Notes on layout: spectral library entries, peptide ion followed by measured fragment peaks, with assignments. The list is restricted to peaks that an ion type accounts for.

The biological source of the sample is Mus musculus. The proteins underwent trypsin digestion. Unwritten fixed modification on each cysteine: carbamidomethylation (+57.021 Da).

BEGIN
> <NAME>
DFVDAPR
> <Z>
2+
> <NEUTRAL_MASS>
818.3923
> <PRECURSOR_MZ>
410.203
|m/z|интенсивность (%)|отнесение|
|-----|-----|-----|
|120.081|38|imm F|
|158.092|4|y1-NH3|
|175.119|30|y1|
|235.107|100|a2|
|245.092|2|b2-H2O|
|255.145|14|y2-NH3|
|263.103|20|b2|
|272.171|8|y2|
|326.182|2|y3-NH3|
|343.208|50|y3|
|458.235|44|y4|
|557.304|49|y5|
END
P(correct): 0.99

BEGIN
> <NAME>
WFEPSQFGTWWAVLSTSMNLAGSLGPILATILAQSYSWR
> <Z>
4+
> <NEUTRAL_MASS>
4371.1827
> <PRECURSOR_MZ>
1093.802
|m/z|интенсивность (%)|отнесение|
|-----|-----|-----|
|159.092|37|imm W|
|175.118|19|y1|
|183.148|17|internal PI-CO|
|211.143|6|internal PI|
|268.164|14|internal LGP|
|306.159|15|a2|
|333.121|6|internal SMN|
|334.154|23|b2|
|361.197|14|y2|
|381.249|9|internal LGPI|
|448.230|33|y3|
|463.194|26|b3|
|611.292|24|y4|
|698.323|47|y5|
|775.339|15|b6|
|826.384|42|y6|
|897.419|100|y7|
|922.417|14|b7|
|1010.505|83|y8|
|1062.471|9|b9-H2O|
|1123.592|25|y9|
|1224.640|42|y10|
|1266.555|20|b10|
|1295.673|39|y11|
|1523.660|15|b12|
|1618.889|13|y14|
|1675.914|18|y15|
END
P(correct): 0.99

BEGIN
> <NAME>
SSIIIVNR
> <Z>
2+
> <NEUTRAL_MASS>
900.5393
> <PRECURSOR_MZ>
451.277
|m/z|интенсивность (%)|отнесение|
|-----|-----|-----|
|112.087|9|imm R-NH3|
|147.076|11|a2|
|158.092|14|y1-NH3|
|175.071|15|b2|
|175.119|57|y1|
|270.144|43|b3-H2O|
|288.157|16|b3|
|388.230|33|y3|
|501.314|100|y4|
|614.398|98|y5|
|727.488|12|y6|
END
P(correct): 0.99

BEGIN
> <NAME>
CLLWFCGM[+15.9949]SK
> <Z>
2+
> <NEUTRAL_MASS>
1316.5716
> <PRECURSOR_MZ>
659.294
|m/z|интенсивность (%)|отнесение|
|-----|-----|-----|
|120.081|52|imm F|
|129.102|26|y1-H2O|
|133.043|12|a1|
|147.113|8|y1|
|159.091|22|imm W|
|246.127|100|a2|
|274.122|66|b2|
|387.206|38|b3|
|438.199|9|y4|
|534.233|13|y5-CH4SO|
|598.232|17|y5|
|681.300|23|y6-CH4SO|
|720.344|8|b5|
|867.379|26|y7-CH4SO|
|931.372|25|y7|
|980.465|22|y8-CH4SO|
|1044.450|17|y8|
END
P(correct): 0.99

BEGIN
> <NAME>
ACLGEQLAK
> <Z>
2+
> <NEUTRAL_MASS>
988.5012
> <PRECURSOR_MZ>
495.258
|m/z|интенсивность (%)|отнесение|
|-----|-----|-----|
|101.071|5|imm Q|
|129.102|10|y1-H2O|
|130.086|6|y1-NH3|
|133.042|7|imm C(cam)|
|147.113|13|y1|
|187.071|6|internal GE|
|200.138|3|y2-H2O|
|204.080|35|a2|
|218.150|15|y2|
|232.075|74|b2|
|240.097|2|internal EQ-H2O|
|242.150|4|internal QL|
|246.127|20|internal CL-CO|
|258.108|4|internal EQ|
|274.121|6|internal CL|
|300.154|4|internal LGE|
|313.186|3|internal QLA|
|315.130|23|internal GEQ|
|331.233|14|y3|
|345.160|3|b3|
|353.181|3|internal EQL-H2O|
|371.191|4|internal EQL|
|428.215|20|internal LGEQ|
|441.279|3|y4-H2O|
|442.269|5|y4-NH3|
|450.732|6|y8-H2O++|
|459.292|11|y4|
|459.737|6|y8++|
|588.333|8|y5|
|645.355|94|y6|
|758.441|100|y7|
|918.473|2|y8|
END
P(correct): 0.99

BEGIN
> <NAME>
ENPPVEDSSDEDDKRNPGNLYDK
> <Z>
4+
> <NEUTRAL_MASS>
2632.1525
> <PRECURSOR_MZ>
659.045
|m/z|интенсивность (%)|отнесение|
|-----|-----|-----|
|102.055|14|a1|
|129.102|29|y1-H2O|
|130.086|13|y1-NH3|
|136.076|20|imm Y|
|147.113|20|y1|
|169.133|39|internal PV-CO|
|197.128|17|internal PV|
|216.098|9|a2|
|226.082|40|b2-H2O|
|227.065|12|b2-NH3|
|244.093|28|b2|
|262.139|14|y2|
|294.180|7|internal PPV|
|326.171|6|internal PVE|
|423.223|6|internal PPVE|
|425.202|11|y3|
|440.560|6|y11+++|
|521.917|8|y13+++|
|538.250|11|internal PPVED|
|574.010|11|y20++++|
|574.262|12|y20++++ isotope|
|598.274|71|y21++++|
|598.524|100|y21++++ isotope|
|602.825|36|y10++|
|656.624|7|y17+++|
|709.334|7|y12-NH3++|
|717.852|13|y12++|
|765.011|35|y20+++|
|782.374|13|y13++|
|797.362|55|y21+++|
|806.398|7|y7|
|839.887|10|y14++|
|883.404|9|y15++|
|926.914|19|y16++|
|984.435|14|y17++|
|1048.955|31|y18++|
|1098.492|11|y19++|
|1147.014|5|y20++|
|1147.510|8|y20++ isotope|
END
P(correct): 0.99